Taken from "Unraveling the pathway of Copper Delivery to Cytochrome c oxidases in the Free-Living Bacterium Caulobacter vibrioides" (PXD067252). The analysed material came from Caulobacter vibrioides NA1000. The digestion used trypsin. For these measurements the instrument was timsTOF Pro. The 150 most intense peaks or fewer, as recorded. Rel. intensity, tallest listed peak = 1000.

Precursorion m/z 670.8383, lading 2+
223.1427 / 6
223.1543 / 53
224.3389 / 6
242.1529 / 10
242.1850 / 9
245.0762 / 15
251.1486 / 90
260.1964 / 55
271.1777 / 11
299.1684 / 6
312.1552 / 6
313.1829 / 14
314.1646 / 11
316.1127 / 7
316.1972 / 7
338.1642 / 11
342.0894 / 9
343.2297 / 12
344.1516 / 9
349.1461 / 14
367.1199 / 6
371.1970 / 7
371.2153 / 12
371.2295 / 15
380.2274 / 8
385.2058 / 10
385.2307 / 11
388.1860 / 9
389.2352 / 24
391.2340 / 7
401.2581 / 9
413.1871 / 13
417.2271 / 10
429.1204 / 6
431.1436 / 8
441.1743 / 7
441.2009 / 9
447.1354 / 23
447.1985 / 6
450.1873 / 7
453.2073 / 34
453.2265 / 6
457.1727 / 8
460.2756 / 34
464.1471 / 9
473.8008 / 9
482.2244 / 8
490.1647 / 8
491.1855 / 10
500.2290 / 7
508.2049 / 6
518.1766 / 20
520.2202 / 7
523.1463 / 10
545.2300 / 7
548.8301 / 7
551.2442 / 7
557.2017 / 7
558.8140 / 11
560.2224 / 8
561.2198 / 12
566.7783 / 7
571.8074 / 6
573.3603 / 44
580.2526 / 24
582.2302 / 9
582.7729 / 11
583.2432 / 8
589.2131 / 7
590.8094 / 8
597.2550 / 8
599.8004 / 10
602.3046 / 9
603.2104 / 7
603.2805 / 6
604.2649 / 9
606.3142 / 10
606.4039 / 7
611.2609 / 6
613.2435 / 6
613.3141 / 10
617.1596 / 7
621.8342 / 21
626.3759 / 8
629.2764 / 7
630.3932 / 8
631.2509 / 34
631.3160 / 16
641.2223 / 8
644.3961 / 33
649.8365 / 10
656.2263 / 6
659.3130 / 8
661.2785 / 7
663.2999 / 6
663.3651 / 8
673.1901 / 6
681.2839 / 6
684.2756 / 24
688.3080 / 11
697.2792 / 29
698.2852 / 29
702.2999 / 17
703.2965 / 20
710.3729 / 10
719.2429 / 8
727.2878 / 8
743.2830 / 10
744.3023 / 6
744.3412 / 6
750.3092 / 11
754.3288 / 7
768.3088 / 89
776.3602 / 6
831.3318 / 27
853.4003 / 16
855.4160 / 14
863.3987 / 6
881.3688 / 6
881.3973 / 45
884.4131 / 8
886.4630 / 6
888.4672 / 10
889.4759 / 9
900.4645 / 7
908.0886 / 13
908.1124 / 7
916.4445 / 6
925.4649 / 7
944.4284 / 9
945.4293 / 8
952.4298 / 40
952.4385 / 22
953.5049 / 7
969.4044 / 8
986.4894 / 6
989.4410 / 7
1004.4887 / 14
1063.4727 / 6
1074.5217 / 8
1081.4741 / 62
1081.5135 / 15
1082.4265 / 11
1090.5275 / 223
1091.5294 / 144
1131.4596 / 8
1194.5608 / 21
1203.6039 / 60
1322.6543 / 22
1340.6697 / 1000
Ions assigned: 223.1543 is a2 | 242.1850 is y2-H2O | 251.1486 is b2 | 260.1964 is y2 | 316.1127 is internal-EDA | 349.1461 is b6++ | 371.2153 is y7-H2O++ | 371.2295 is y3-H2O | 385.2058 is internal-ALAE | 389.2352 is y3 | 441.2009 is b8++ | 447.1354 is internal-SDED | 453.2073 is b4 | 460.2756 is y4 | 573.3603 is y5 | 602.3046 is y11++ | 626.3759 is y6-H2O | 644.3961 is y6 | 697.2792 is b6 | 750.3092 is b7-H2O | 768.3088 is b7 | 853.4003 is a8 | 863.3987 is b8-H2O | 881.3973 is b8 | 888.4672 is y8 | 889.4759 is y8 iso1 | 952.4385 is b9 | 1063.4727 is b10-H2O | 1081.4741 is b10 | 1090.5275 is y10 | 1091.5294 is y10 iso1 | 1194.5608 is b11 | 1203.6039 is y11 | 1340.6697 is parent
Shortlist:
#1 HISDEDALAELK - 99%
Modified residues: none | Calculated mass: 1339.6620 Da | Matched intensity: 66% | Backbone bonds with an ion: 9 of 11 | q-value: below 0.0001 | Protein match: Tryptophan halogenase superfamily protein (CCNA_01022, A0A0H3C6Y9) | Residues: 290-301 | Taxon: Caulobacter vibrioides | Residues the ladder does not order: S3-D4, E5-D6